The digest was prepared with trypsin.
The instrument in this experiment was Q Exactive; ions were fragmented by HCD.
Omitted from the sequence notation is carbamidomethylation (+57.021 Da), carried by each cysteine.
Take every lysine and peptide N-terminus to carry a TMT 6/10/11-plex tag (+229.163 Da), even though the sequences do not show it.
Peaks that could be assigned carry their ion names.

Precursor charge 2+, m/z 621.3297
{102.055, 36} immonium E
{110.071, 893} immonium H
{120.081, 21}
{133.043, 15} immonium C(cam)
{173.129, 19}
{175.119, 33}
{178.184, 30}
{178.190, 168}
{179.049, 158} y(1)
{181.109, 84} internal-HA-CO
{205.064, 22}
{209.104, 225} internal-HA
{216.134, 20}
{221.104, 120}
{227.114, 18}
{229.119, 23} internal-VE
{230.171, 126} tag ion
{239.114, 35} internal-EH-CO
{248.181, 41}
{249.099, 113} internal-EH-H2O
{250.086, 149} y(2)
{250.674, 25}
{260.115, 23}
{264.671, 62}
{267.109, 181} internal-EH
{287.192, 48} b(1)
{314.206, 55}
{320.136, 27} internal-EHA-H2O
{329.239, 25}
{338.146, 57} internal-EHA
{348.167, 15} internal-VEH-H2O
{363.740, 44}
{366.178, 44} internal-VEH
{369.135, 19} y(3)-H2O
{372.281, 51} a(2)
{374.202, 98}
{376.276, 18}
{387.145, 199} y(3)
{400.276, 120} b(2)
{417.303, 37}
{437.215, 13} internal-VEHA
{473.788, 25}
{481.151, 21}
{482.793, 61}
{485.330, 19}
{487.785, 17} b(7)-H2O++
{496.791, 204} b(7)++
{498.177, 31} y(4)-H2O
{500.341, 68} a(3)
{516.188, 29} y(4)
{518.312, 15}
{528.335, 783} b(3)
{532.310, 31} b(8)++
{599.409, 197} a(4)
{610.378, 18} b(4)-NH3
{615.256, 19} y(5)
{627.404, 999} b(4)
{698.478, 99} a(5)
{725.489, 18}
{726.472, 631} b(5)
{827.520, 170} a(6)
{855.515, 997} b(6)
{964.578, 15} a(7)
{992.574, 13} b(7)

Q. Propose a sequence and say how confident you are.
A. GLQVVEHAC
Probability: 0.99

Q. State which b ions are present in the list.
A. b1, b2, b3, b4, b5, b6, b7 and b8.

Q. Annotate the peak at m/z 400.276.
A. Identity of m/z 400.276: b(2) - the first 2 residues (GL), charge 1+.

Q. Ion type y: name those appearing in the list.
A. y1, y2, y3, y4 and y5.

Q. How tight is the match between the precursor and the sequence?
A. The expected m/z is 621.3291, making the error +0.9 ppm.